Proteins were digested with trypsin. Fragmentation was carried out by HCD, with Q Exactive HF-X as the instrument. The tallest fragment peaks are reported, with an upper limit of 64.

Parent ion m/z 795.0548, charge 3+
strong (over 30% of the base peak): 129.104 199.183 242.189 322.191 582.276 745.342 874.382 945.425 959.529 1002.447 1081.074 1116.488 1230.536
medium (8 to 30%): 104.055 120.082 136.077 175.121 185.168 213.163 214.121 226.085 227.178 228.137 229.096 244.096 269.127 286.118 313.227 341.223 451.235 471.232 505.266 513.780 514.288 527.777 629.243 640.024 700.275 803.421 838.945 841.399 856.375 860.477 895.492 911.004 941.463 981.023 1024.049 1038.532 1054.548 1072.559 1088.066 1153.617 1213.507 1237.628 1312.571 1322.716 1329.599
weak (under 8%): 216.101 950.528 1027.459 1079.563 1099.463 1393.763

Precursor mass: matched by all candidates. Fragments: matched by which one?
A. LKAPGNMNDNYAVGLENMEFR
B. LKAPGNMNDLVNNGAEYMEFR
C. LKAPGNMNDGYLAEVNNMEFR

B (LKAPGNMNDLVNNGAEYMEFR).

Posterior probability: 0.98
Marked peaks: y5 at 745.342; y8 at 1002.447; y6 at 874.382; y10 at 1230.536; y2 at 322.191; y4 at 582.276; y9 at 1116.488; y7 at 945.425; b2 at 242.189; b10 at 1054.548; y10-17 at 1213.507; b9 at 941.463; VN internal at 214.121; y3 at 451.235; b3 at 313.227; PGNMND internal at 629.243; y1 at 175.121; b11 at 1153.617; NN internal at 229.096; b9^2 at 471.232; immonium Y at 136.077; LV-28 internal at 185.168; y11 at 1329.599; PGN internal at 269.127; immonium M at 104.055; y6-18 at 856.375; immonium F at 120.082; NNG internal at 286.118; y11-17 at 1312.571; LV internal at 213.163; b10^2 at 527.777; y18-17^2 at 1027.459; y9-17 at 1099.463